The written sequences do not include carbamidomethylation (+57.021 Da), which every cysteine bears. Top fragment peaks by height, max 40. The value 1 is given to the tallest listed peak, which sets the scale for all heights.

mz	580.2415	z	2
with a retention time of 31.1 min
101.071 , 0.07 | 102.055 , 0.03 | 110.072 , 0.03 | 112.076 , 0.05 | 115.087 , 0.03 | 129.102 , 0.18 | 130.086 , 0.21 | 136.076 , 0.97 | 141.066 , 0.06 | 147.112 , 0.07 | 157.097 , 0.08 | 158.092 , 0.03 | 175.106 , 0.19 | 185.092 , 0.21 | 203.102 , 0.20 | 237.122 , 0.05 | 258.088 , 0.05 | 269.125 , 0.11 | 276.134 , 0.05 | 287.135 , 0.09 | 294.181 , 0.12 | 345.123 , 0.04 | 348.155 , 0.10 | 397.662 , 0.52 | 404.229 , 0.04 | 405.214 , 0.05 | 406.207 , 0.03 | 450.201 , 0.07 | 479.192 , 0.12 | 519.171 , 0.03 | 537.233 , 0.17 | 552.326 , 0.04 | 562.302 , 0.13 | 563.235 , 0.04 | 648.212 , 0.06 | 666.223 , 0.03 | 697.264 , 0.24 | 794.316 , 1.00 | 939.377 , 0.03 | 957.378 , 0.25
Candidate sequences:
1. TTYPCSCE(+14.02)K, probability 90%
Mods: methylation on E8
Chemical formula: C47H74N12O18S2
Calculated mass: 1158.4685 Da
Precursor mass error: -0.1 ppm
Matched intensity: 80%
Cleavages seen: 6 of 8
Precursor neutral mass: 1158.468 Da
Ion assignments:
101.071 , 0.07 [n/a] | 102.055 , 0.03 [n/a] | 110.072 , 0.03 [n/a] | 112.076 , 0.05 [n/a] | 115.087 , 0.03 [n/a] | 129.102 , 0.18 [y1-H2O] | 130.086 , 0.21 [y1-NH3] | 136.076 , 0.97 [immonium Y] | 141.066 , 0.06 [n/a] | 147.112 , 0.07 [y1] | 157.097 , 0.08 [n/a] | 158.092 , 0.03 [n/a] | 175.106 , 0.19 [a2] | 185.092 , 0.21 [b2-H2O] | 203.102 , 0.20 [b2] | 237.122 , 0.05 [n/a] | 258.088 , 0.05 [int. PC] | 269.125 , 0.11 [n/a] | 276.134 , 0.05 [n/a] | 287.135 , 0.09 [n/a] | 294.181 , 0.12 [n/a] | 345.123 , 0.04 [int. PCS] | 348.155 , 0.10 [b3-H2O] | 397.662 , 0.52 [y6 2+] | 404.229 , 0.04 [n/a] | 405.214 , 0.05 [n/a] | 406.207 , 0.03 [n/a] | 450.201 , 0.07 [y3] | 479.192 , 0.12 [y7 2+] | 519.171 , 0.03 [n/a] | 537.233 , 0.17 [y4] | 552.326 , 0.04 [n/a] | 562.302 , 0.13 [n/a] | 563.235 , 0.04 [n/a] | 648.212 , 0.06 [int. PCSCE(+14.02)] | 666.223 , 0.03 [n/a] | 697.264 , 0.24 [y5] | 794.316 , 1.00 [y6] | 939.377 , 0.03 [y7-H2O] | 957.378 , 0.25 [y7]

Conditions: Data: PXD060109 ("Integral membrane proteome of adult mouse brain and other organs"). Origin (species): Mus musculus. Sample conditions: genotype: wild type; material: intestine; extract: integral membrane fraction (carbonate-extracted); time: adult. Proteolysis: trypsin.